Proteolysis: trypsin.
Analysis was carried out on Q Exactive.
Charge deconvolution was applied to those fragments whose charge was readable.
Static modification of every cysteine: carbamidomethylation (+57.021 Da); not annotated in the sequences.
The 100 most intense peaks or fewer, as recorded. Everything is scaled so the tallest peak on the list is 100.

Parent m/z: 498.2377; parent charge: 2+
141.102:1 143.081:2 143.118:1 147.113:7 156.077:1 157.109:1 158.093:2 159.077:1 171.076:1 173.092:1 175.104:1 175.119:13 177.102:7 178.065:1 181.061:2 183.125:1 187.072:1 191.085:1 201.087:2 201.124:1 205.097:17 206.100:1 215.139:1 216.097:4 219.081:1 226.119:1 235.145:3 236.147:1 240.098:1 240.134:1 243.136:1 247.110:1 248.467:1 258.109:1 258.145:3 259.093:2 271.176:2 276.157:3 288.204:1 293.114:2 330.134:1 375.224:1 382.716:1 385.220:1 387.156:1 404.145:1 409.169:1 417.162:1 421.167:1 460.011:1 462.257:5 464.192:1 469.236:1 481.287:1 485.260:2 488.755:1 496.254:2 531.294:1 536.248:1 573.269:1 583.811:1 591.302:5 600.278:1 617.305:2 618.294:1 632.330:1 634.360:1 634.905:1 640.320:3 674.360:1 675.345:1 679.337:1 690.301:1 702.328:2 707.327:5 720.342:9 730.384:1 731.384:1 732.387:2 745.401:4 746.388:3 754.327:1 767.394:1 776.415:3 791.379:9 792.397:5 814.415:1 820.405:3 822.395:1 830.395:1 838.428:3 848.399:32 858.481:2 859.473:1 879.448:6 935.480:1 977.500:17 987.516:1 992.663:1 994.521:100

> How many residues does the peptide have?
A total of 9 residues.

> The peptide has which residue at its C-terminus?
K, that is, lysine.

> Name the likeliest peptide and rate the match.
FGAEESVEK
Probability correct: 99%

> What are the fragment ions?
- y1, 147.113
- y2, 276.157
- y3, 375.224
- y4, 462.257
- y5, 591.302
- y6, 720.342
- y7, 791.379
- y8, 848.399
- b2, 205.097
- y2-18, 258.145
- y6-18, 702.328
- y8-18, 830.395
- a2, 177.102
- GAE-18 internal, 240.098
- GAE internal, 258.109
- AEES internal, 417.162
- b2 13C, 206.100

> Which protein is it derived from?
RRM domain-containing protein (rbm-34, Q95QL3), residues 208 to 216.

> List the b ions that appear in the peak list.
b2.

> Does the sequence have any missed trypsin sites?
No.